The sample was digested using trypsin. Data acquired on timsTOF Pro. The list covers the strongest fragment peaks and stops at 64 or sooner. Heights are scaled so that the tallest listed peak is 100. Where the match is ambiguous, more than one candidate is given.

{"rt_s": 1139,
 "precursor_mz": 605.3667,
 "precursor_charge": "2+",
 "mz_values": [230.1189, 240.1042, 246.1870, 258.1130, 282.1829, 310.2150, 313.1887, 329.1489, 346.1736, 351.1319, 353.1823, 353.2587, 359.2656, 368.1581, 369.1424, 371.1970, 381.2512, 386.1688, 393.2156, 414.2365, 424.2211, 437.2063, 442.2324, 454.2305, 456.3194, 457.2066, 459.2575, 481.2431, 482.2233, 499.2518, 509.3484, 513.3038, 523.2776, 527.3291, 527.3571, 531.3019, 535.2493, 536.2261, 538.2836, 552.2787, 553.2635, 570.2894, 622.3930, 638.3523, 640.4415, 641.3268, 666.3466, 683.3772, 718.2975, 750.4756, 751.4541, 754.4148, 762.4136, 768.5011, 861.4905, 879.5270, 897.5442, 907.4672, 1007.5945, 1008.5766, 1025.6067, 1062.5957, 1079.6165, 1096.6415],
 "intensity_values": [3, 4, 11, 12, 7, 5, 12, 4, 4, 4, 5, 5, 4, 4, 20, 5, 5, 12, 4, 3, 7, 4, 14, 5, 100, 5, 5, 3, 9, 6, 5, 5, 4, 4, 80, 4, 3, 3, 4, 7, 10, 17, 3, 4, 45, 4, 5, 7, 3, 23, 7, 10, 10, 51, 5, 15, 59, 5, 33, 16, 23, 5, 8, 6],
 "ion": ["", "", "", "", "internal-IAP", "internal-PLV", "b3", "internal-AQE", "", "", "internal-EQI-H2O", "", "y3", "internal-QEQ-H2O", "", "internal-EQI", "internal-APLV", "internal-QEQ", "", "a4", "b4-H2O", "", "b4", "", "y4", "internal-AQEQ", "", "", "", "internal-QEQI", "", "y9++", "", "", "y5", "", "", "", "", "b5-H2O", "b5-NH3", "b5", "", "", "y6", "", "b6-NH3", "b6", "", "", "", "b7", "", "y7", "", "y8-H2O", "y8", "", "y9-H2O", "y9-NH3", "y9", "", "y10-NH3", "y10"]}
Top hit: LAQEQIAPLVK
Certainty: high
PTMs: none
Molecular formula: C55H96N14O16
Calculated monoisotopic mass: 1208.7129 Da
Precursor error: +4.9 ppm
Bond coverage: 8 of 10
Precursor neutral mass: 1208.719 Da
Order not shown by the fragments: L9-K11